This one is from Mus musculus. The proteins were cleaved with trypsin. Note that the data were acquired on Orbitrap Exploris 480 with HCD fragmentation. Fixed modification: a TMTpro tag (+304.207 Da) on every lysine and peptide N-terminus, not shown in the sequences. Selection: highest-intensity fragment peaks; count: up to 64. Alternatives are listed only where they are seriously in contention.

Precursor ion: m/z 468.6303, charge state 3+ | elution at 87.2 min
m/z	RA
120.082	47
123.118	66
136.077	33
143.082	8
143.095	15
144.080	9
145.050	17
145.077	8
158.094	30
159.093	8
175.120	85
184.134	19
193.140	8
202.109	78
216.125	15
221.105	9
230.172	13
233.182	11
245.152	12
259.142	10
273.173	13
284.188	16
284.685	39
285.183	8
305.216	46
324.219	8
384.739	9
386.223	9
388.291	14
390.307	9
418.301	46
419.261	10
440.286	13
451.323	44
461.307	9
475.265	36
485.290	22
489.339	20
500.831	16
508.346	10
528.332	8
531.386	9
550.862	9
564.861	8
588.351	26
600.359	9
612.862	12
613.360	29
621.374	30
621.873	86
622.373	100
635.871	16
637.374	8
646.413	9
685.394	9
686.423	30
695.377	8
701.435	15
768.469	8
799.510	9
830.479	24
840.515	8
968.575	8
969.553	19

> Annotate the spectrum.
[(175.120, "y1"), (418.301, "b1"), (305.216, "intact tag"), (475.265, "y4"), (158.094, "y1-NH3"), (686.423, "b3-NH3"), (588.351, "y5"), (830.479, "y7"), (969.553, "y8-NH3"), (500.831, "b6++"), (701.435, "y6"), (259.142, "y2-NH3"), (390.307, "a1"), (799.510, "b4-NH3"), (564.861, "b7++"), (968.575, "y8-H2O")]

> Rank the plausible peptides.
{"IRELIAQTR": "very strong, 99%"}

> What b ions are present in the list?
b1, b6 and b7.